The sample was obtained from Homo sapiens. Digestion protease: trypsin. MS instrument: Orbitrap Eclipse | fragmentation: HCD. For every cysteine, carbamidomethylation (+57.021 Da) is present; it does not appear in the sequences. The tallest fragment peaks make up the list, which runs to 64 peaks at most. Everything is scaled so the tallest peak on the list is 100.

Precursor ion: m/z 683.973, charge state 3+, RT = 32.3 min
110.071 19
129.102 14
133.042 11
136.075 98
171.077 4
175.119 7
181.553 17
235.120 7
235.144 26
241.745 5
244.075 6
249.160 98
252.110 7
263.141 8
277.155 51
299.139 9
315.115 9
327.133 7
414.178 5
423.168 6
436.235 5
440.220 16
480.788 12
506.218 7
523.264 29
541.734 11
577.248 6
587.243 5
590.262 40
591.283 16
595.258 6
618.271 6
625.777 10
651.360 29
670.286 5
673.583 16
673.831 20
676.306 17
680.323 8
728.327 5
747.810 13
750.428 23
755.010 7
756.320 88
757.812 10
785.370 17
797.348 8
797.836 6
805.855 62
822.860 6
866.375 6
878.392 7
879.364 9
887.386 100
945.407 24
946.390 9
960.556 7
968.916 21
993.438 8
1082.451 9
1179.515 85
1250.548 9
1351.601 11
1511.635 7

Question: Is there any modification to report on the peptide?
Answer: No, none.

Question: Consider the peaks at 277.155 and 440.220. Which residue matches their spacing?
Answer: The residue matching the gap of 163.065 is tyrosine (Y), residue mass 163.063.

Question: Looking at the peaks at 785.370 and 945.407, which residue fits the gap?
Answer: Difference 160.037, in line with cysteine (C) with carbamidomethylation (residue mass 160.031).

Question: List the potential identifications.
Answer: LYYVCTAPHCGHRWTE
Chance of being right: 99%

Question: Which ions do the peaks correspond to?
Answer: {"591.283": "y4", "785.370": "y6", "945.407": "y7", "1082.451": "y8", "541.734": "y8^2", "1179.515": "y9", "590.262": "y9^2", "1250.548": "y10", "625.777": "y10^2", "1351.601": "y11", "676.306": "y11^2", "1511.635": "y12", "756.320": "y12^2", "805.855": "y13^2", "887.386": "y14^2", "968.916": "y15^2", "277.155": "b2", "440.220": "b3", "747.810": "y12-NH3^2", "797.348": "y13-NH3^2", "249.160": "a2", "235.120": "int(PH)", "235.144": "int(YV-CO)", "263.141": "int(YV)", "299.139": "int(YY-CO)", "327.133": "int(YY)", "423.168": "int(YVC)", "110.071": "immonium H", "133.042": "immonium C(cam)", "136.075": "immonium Y"}

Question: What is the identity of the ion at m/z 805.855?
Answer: For m/z 805.855, the assignment is y13^2: the last 13 residues (VCTAPHCGHRWTE), charge 2+.

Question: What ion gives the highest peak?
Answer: What appears at m/z 887.386 is y14^2, namely the last 14 residues (YVCTAPHCGHRWTE), charge 2+.

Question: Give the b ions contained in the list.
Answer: b2 and b3.